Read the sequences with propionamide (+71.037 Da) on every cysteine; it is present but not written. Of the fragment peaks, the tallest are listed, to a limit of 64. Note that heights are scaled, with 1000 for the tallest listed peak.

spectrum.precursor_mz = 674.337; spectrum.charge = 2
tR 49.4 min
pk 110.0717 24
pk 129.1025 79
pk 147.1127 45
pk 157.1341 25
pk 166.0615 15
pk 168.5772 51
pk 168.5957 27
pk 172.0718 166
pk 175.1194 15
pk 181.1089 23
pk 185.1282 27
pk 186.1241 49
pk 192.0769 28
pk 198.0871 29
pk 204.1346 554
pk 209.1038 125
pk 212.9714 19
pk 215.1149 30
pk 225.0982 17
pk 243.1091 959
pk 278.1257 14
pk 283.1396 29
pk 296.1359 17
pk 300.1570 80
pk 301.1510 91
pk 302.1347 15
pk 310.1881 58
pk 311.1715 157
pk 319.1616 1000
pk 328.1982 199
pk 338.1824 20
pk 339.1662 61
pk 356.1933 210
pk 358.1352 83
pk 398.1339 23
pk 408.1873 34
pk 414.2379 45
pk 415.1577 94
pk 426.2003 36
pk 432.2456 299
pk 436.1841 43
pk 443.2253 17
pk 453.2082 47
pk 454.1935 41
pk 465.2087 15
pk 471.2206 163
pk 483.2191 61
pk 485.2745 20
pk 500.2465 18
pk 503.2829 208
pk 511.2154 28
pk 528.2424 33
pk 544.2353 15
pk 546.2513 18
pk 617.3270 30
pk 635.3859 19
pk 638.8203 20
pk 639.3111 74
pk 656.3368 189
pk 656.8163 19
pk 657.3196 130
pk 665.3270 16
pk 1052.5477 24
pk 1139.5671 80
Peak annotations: immonium H (110.0717) | y_1 (175.1194) | a_2 (181.1089) | b_2 (209.1038) | b_3-18 (278.1257) | b_3 (296.1359) | y_5 (635.3859) | y_11^2+ (638.8203) | p-18^2+ (665.3270) | y_9 (1052.5477) | y_10 (1139.5671)
First choice: AHSNSTDIISFR [probable]
PTMs: none | Explained intensity: 6% | Backbone bonds with an ion: 5 of 11 | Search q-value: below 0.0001 | Organism: Bos taurus | Neutral mass: 1346.659 Da

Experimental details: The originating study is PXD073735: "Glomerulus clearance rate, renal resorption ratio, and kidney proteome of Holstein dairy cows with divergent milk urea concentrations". The analysed material came from Bos taurus. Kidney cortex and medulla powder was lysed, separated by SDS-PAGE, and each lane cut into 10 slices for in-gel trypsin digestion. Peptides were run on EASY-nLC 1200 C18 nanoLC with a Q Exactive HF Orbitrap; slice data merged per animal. Experimental condition: strain: German Holstein; material: kidney cortex and medulla; medium: total mixed ration, 15% crude protein. Proteolytic enzyme: trypsin. Mass spectrometer: Q Exactive HF.